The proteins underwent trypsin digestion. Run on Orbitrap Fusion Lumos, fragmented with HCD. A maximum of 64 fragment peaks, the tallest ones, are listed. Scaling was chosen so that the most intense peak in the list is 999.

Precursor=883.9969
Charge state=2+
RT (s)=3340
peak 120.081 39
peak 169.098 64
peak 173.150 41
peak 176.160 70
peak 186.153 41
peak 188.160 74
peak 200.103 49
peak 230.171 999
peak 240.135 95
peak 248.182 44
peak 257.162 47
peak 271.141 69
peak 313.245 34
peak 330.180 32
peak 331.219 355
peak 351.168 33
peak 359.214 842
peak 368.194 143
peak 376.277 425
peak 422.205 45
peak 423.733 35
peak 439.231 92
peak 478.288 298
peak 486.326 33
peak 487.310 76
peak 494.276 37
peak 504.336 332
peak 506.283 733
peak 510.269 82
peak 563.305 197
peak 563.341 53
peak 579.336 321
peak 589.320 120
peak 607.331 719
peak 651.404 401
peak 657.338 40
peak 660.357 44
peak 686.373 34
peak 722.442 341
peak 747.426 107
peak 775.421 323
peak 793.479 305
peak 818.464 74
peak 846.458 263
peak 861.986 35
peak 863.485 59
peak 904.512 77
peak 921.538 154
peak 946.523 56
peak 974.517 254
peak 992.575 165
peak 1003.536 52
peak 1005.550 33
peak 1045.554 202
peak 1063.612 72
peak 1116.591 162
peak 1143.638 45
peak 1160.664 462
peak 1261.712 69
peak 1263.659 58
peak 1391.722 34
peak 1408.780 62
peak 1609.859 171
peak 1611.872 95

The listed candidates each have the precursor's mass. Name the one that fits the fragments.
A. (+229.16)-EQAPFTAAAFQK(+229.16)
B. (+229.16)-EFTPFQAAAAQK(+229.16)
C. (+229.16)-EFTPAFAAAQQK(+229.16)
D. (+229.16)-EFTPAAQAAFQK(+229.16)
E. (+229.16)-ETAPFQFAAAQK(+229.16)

Answer: D
Matched ions (b and y): 12 for A, 11 for B, 13 for C, 21 for D and 8 for E.

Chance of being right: 99%
Interpreted peaks: 120.081 = immonium F, 169.098 = internal PA, 200.103 = internal AQ, 230.171 = cleaved tag, 240.135 = internal PAA, 271.141 = internal AAQ, 331.219 = a1, 359.214 = b1, 368.194 = internal PAAQ, 376.277 = y1, 439.231 = internal PAAQA, 478.288 = a2, 486.326 = y2-H2O, 487.310 = y2-NH3, 504.336 = y2, 506.283 = b2, 510.269 = internal PAAQAA, 579.336 = a3, 589.320 = b3-H2O, 607.331 = b3, 651.404 = y3, 686.373 = b4-H2O, 722.442 = y4, 747.426 = a5, 775.421 = b5, 793.479 = y5, 818.464 = a6, 846.458 = b6, 904.512 = y6-NH3, 921.538 = y6, 946.523 = a7, 974.517 = b7, 992.575 = y7, 1045.554 = b8, 1063.612 = y8, 1116.591 = b9, 1143.638 = y9-NH3, 1160.664 = y9, 1261.712 = y10, 1263.659 = b10, 1391.722 = b11, 1408.780 = y11